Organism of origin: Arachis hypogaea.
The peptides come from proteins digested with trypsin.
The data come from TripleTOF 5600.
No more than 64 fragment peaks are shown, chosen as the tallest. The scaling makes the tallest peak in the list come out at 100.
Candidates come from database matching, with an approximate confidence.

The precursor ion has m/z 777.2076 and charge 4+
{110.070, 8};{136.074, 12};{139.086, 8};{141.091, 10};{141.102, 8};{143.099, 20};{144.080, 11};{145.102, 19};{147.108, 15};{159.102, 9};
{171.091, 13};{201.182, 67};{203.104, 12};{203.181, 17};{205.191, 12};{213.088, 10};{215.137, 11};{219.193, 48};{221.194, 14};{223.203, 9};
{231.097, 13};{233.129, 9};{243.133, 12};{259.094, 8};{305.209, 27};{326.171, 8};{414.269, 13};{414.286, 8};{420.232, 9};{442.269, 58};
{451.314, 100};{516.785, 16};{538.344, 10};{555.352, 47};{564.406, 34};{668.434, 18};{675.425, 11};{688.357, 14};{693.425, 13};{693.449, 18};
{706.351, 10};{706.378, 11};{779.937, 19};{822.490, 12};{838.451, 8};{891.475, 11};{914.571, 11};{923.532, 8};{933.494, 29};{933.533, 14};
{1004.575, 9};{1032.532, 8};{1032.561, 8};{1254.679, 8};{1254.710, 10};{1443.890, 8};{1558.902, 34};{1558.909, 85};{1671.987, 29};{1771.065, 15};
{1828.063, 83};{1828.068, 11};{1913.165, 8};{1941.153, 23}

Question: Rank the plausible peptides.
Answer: (itraq8)-HLILK(itraq8)DDDIVGILETEEIK(itraq8) (prob. 99%)

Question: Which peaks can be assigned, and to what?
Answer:
451.314 y1
564.406 y2
693.449 y3
822.490 y4
923.532 y5
442.269 b1
555.352 b2
668.434 b3
1443.890 b7
1558.902 b8
1671.987 b9
1771.065 b10
1828.068 b11
1941.153 b12
675.425 y3-18
414.269 a1
1913.165 a12
110.070 immonium H
305.209 intact tag

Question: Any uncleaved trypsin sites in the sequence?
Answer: Missed cleavage count: 1; located after K5.